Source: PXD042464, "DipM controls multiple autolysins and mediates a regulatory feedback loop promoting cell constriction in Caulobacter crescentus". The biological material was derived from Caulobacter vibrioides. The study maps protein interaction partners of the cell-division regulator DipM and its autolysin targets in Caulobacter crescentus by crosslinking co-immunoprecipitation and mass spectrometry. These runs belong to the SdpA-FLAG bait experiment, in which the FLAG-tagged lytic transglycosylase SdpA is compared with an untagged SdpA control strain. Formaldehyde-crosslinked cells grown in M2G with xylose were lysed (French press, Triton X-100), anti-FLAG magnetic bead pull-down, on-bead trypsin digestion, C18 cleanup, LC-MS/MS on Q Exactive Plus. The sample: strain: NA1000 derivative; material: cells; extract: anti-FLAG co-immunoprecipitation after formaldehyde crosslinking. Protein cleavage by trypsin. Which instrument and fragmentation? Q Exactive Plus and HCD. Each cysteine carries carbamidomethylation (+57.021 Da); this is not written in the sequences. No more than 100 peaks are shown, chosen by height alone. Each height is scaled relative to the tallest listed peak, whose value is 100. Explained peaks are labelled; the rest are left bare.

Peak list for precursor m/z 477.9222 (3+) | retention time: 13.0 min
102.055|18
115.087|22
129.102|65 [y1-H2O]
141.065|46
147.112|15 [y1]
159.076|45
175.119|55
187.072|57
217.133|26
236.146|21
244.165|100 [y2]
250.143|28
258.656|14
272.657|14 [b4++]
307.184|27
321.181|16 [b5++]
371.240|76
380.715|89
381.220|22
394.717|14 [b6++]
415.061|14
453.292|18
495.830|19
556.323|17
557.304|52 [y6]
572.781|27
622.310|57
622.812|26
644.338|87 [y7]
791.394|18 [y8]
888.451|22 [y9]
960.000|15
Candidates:
  RKVCPFSGANAPK - confident, 99%
Formula: C62H102N20O17S
Monoisotopic mass: 1430.7453 Da
Cleavages seen: 6 of 12
Protein's organism: Caulobacter vibrioides
Measured neutral mass: 1430.745 Da